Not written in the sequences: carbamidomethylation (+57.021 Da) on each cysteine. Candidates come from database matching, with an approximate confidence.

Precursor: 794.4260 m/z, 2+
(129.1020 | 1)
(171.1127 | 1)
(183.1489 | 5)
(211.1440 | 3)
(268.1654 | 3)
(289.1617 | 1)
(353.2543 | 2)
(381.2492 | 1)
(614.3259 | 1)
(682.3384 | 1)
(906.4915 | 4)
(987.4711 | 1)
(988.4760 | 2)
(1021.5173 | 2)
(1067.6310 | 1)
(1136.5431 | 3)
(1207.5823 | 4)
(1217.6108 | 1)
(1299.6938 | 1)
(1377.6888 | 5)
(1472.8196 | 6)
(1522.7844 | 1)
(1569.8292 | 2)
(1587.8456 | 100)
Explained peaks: 289.1617 (y3 +GGR), 614.3259 (y6 +PVE), 1067.6310 (y10), 1472.8196 (y13 +YLE), 1299.6938 (b11), 1587.8456 (precursor)
Top hit: DYLELALRPVEGGR
Chance of being right: 0.90
Other contenders: none found
PTMs: none
Theoretical neutral mass: 1586.8417 Da
Matched intensity: 73%
Backbone bonds with an ion: 4 of 13

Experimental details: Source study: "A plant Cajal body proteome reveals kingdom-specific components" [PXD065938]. Sample from Nicotiana benthamiana. Experimental condition: material: leaf nuclear fractions and isolated Cajal bodies; extract: fluorescence-activated sorted nuclei and particles, crosslink reversed; method: label-free, Orbitrap Exploris 480, top20 HCD; pooled peak list. Proteins were proteolysed with trypsin. Fragments with a clear isotope pattern were recalculated as singly charged ions.